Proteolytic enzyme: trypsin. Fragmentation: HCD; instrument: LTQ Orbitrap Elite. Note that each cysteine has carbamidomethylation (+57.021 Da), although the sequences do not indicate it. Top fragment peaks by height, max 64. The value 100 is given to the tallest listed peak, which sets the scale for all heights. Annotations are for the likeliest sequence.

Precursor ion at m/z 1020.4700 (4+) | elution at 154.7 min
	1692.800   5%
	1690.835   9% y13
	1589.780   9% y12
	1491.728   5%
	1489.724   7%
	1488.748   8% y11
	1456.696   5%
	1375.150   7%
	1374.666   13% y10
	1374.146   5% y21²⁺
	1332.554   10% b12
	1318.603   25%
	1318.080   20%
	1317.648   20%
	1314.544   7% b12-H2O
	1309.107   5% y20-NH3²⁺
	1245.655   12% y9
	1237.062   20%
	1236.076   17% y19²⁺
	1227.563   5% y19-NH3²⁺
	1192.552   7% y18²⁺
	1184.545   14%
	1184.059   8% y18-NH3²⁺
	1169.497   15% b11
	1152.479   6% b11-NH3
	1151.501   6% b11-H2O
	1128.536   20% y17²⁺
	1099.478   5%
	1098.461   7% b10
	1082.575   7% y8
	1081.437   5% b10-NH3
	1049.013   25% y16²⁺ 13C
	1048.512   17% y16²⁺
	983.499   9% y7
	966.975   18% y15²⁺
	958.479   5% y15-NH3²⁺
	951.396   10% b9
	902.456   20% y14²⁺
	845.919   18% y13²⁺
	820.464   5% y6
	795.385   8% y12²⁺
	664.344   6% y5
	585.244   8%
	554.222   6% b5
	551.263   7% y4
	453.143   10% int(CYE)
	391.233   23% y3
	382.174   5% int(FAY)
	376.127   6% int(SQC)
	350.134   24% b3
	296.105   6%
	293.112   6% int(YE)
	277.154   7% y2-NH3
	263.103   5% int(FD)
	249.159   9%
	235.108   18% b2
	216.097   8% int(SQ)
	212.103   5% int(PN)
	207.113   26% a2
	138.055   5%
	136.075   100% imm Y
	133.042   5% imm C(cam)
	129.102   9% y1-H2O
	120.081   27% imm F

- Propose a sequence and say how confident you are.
  SFDFGPNGEFAYLYSQCYELTTNEYVYRLCPFK - fairly high

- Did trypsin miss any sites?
  1 found, after R28.

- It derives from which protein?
  Glucosidase 2 subunit beta (PRKCSH, P14314), residues 399 to 431.

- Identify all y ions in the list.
  y3, y4, y5, y6, y7, y8, y9, y10, y11, y12, y13, y14, y15, y16, y17, y18, y19 and y21.

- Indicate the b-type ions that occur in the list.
  b2, b3, b5, b9, b10, b11 and b12.